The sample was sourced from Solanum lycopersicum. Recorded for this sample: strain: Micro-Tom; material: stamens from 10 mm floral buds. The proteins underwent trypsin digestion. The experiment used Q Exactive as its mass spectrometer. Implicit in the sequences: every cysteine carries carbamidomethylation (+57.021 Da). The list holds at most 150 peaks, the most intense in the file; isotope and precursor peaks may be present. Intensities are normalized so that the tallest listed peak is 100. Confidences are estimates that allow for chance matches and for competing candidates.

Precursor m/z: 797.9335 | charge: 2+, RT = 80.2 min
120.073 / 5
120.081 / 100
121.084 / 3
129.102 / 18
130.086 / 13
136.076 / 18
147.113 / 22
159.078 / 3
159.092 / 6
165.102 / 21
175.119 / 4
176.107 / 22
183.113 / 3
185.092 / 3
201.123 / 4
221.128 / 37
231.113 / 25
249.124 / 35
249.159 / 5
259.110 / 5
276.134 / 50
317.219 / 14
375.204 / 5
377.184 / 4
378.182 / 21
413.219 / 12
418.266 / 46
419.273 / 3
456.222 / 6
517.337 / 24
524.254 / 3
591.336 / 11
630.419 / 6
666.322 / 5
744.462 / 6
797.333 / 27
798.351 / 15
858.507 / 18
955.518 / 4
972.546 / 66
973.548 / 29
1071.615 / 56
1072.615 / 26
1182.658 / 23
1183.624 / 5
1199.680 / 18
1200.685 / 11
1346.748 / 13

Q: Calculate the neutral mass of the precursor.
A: The calculation (m/z − 1.00728) × 2 returns 1593.852 Da.

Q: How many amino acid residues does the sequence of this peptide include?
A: Its length is 14 residues.

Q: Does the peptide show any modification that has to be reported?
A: No, there is none to report.

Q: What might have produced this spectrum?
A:
#1 FTFQVNNNIVTGLK [99%]

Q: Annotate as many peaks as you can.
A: 120.081 F immonium | 121.084 F immonium isotope | 129.102 y1-H2O | 130.086 y1-NH3 | 147.113 y1 | 159.078 internal TG | 183.113 internal VT-H2O | 201.123 internal VT | 221.128 a2 | 231.113 b2-H2O | 249.124 b2 | 276.134 internal FQ | 317.219 y3 | 375.204 internal FQV | 377.184 internal TFQ | 378.182 b3-H2O | 418.266 y4 | 419.273 y4 isotope | 456.222 internal QVNN | 517.337 y5 | 524.254 b4 | 591.336 y11-H2O^2 | 630.419 y6 | 744.462 y7 | 858.507 y8 | 955.518 y9-NH3 | 972.546 y9 | 973.548 y9 isotope | 1071.615 y10 | 1072.615 y10 isotope | 1182.658 y11-NH3 | 1199.680 y11 | 1200.685 y11 isotope | 1346.748 y12

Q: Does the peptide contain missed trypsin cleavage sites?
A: None were missed.

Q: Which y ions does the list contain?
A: y1, y3, y4, y5, y6, y7, y8, y9, y10, y11 and y12.

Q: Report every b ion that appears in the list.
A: b2 and b4.